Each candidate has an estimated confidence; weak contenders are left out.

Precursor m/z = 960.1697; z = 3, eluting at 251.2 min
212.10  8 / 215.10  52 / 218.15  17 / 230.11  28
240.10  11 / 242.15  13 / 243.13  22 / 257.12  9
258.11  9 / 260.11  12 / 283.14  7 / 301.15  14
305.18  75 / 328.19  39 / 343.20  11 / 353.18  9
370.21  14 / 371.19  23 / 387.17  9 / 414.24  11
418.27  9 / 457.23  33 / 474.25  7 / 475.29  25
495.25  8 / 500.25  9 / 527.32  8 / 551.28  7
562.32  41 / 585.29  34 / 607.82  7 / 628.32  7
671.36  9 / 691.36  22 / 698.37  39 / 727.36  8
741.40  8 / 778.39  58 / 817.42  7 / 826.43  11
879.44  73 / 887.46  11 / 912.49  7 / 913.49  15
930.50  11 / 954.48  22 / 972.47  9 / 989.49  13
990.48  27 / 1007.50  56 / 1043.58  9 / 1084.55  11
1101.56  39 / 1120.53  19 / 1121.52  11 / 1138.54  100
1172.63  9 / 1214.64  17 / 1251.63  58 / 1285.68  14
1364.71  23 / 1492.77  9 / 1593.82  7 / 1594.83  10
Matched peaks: 218.15 [y2], 305.18 [y3], 418.27 [y4], 475.29 [y5], 562.32 [y6], 691.36 [y7], 778.39 [y8], 879.44 [y9], 1007.50 [y10], 1138.54 [y11], 1251.63 [y12], 1364.71 [y13], 1492.77 [y14], 1593.82 [y15], 215.10 [b2], 328.19 [b3], 457.23 [b4], 585.29 [b5], 698.37 [b6], 826.43 [b7], 954.48 [b8], 1101.56 [b9], 1214.64 [b10], 1285.68 [b11], 989.49 [y10-H2O], 990.48 [y10-NH3], 495.25 [y10-H2O(2+)], 1120.53 [y11-H2O], 1121.52 [y11-NH3], 212.10 [internal TQ-H2O], 230.11 [internal TQ], 240.10 [internal EQ-H2O], 242.15 [internal QI], 243.13 [internal LE], 257.12 [internal QQ], 258.11 [internal EQ], 260.11 [internal MQ], 283.14 [internal ATQ-H2O], 301.15 [internal ATQ], 343.20 [internal TQL], 353.18 [internal LEQ-H2O], 370.21 [internal QIQ], 371.19 [internal LEQ], 414.24 [internal LATQ], 1594.83 [y15 iso1]
Candidates, best first:
1. DVLEQIQQFLATQLIMQTSESGISAK (confidence 99%)
Mods: none
Precursor mass error: +2.7 ppm
Explained intensity: 87%
Cleavages seen: 23 of 25
Protein's organism: Homo sapiens
Residues the ladder does not order: D1-V2, A25-K26

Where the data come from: The sample was taken from Homo sapiens. The sample: material: high-grade serous ovarian tumour tissue; clinical group: high-grade serous ovarian cancer. Cleavage enzyme: trypsin. The technique used to fragment the peptides was HCD.